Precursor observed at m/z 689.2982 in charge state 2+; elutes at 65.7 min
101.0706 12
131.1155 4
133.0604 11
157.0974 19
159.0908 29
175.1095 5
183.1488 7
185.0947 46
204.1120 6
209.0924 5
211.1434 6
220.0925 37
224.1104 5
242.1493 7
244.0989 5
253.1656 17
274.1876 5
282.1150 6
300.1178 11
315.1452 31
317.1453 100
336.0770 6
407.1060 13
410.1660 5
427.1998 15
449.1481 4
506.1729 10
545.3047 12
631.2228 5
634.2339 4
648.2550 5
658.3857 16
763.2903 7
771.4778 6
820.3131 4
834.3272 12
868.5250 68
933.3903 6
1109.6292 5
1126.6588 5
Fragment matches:
101.07 → imm(Q)
133.06 → y1
159.09 → imm(W)
220.09 → y2
242.15 → QI internal
300.12 → y3-NH3
315.15 → b2
317.15 → y3
407.11 → C(mmts)ADA internal
449.15 → IC(mmts)AD internal
763.29 → b6
834.33 → b7
933.39 → b8
Putative peptide: WQIC(mmts)ADAVQPSN 0.99
Mods: methylthio (MMTS) blocking on C4; Chemical formula: C58H88N16O19S2; Theoretical neutral mass: 1376.5853 Da; Precursor mass error: -2.5 ppm; Share of listed intensity explained: 48%; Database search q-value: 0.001; Peptide ends: one end was not made by the enzyme; Order not fixed by the main ion series: W1-Q2, I3-D6

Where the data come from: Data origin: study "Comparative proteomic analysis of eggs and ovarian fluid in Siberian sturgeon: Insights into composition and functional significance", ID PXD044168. Sampled organism(s): Acipenser baerii. Egg proteins extracted in urea/CHAPS lysis buffer; FASP digestion with TCEP/MMTS and trypsin; Evosep One 88 min gradient on C18 AQ column; Orbitrap Exploris 480 data-dependent acquisition, top 40, HCD NCE 30%. Proteins were digested with trypsin. For these measurements the instrument was Orbitrap Exploris 480.